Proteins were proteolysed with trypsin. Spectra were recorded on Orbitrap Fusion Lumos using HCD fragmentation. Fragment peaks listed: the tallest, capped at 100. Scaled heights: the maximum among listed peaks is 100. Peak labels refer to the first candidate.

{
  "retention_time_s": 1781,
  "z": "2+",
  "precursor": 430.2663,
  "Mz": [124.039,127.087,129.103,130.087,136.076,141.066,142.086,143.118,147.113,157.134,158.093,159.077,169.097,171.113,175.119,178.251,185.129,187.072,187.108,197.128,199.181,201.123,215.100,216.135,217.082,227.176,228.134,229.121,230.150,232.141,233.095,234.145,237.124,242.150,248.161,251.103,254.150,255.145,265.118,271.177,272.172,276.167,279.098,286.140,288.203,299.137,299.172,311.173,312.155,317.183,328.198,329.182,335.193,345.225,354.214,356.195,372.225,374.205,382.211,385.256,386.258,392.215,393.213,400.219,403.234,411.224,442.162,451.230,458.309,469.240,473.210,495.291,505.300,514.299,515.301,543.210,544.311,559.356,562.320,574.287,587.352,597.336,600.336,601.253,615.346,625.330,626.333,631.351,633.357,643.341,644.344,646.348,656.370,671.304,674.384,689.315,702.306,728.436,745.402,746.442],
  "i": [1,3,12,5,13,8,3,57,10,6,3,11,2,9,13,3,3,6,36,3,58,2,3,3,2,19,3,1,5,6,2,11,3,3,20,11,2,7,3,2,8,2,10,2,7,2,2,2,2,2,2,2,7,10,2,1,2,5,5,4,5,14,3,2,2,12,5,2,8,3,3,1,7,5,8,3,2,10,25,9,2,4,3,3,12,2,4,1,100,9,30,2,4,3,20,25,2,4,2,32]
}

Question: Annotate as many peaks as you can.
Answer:
mz,ion
147.113,y1
234.145,y2
335.193,y3
392.215,y4
505.300,y5
562.320,y6
633.357,y7
317.183,y7++
746.442,y8
227.176,b2
129.103,y1-H2O
130.087,y1-NH3
216.135,y2-H2O
374.205,y4-H2O
544.311,y6-H2O
615.346,y7-H2O
728.436,y8-H2O
199.181,a2
228.134,internal GLG
242.150,internal LAG
299.172,internal AGLG
329.182,internal GLGT

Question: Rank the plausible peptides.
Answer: ILAGLGTSK (0.99)
Apparently also in the isolation window: GEDTLLGR, 2+, precursor 430.73. Ions: y1 175.119, b2 187.072, y2 232.141, y3 345.225, y4 458.309, y5 559.356, y6 674.384